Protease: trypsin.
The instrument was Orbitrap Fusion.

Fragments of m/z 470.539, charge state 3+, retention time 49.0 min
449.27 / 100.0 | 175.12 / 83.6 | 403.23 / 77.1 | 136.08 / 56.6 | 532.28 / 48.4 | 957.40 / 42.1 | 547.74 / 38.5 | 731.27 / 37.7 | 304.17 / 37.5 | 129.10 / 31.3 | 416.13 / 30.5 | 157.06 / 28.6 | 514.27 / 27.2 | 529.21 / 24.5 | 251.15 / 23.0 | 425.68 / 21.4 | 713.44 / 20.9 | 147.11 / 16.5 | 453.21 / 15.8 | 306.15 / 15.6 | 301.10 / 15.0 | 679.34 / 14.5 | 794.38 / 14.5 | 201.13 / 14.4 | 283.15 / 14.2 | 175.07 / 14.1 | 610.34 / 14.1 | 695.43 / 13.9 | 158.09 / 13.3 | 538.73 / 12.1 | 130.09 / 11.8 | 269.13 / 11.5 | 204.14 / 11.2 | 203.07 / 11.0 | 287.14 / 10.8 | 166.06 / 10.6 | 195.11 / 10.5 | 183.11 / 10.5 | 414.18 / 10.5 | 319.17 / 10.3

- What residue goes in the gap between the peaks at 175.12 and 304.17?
  The peaks are 129.05 apart, matching glutamate (E) with residue mass 129.04.

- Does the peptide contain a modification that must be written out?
  Yes, modified as follows: dioxidation on M5.

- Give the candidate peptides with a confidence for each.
  1. SDIHM(+31.99)DFEVER: strong, 90%

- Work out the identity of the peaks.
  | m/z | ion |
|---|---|
| 158.09 | y1-NH3 |
| 175.07 | a2 |
| 175.12 | y1 |
| 203.07 | b2 |
| 251.15 | IH internal |
| 287.14 | y2-NH3 |
| 301.10 | HM(+31.99) internal |
| 304.17 | y2 |
| 403.23 | y3 |
| 414.18 | IHM(+31.99) internal |
| 416.13 | HM(+31.99)D internal |
| 453.21 | b4 |
| 514.27 | y4-H2O |
| 529.21 | DIHM(+31.99) internal |
| 532.28 | y4 |
| 538.73 | y8-H2O 2+ |
| 547.74 | y8 2+ |
| 679.34 | y5 |
| 731.27 | b6 |
| 794.38 | y6 |
| 957.40 | y7 |